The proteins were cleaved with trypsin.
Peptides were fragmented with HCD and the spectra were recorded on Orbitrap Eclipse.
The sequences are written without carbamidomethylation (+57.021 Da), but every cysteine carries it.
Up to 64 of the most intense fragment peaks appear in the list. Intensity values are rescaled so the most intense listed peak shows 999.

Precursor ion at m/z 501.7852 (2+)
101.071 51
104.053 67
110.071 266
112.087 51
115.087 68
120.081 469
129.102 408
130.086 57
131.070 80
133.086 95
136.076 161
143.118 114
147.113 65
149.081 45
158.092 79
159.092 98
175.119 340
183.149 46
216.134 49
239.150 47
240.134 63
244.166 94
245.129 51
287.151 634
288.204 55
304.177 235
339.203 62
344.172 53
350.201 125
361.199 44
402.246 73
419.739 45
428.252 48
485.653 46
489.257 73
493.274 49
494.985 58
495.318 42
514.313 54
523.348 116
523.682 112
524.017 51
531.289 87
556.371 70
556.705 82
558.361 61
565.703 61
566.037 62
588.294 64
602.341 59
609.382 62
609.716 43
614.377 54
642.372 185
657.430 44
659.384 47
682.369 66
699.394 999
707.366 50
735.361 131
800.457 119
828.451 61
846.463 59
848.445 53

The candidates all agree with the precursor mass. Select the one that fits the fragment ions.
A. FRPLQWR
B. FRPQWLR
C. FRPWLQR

Best fit: A
Looking at matched b and y ions, we get 11 for A, 8 for B and 7 for C.

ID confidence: 99%
Explained peaks:
101.071 imm Q
112.087 imm R-NH3
120.081 imm F
158.092 y1-NH3
159.092 imm W
175.119 y1
287.151 b2-NH3
304.177 b2
339.203 internal-PLQ
344.172 y2-NH3
350.201 y5(2+)
361.199 y2
419.739 y6-NH3(2+)
428.252 y6(2+)
489.257 y3
493.274 p-NH3(2+)
514.313 b4
602.341 y4
614.377 a5
642.372 b5
682.369 y5-NH3
699.394 y5
800.457 a6
828.451 b6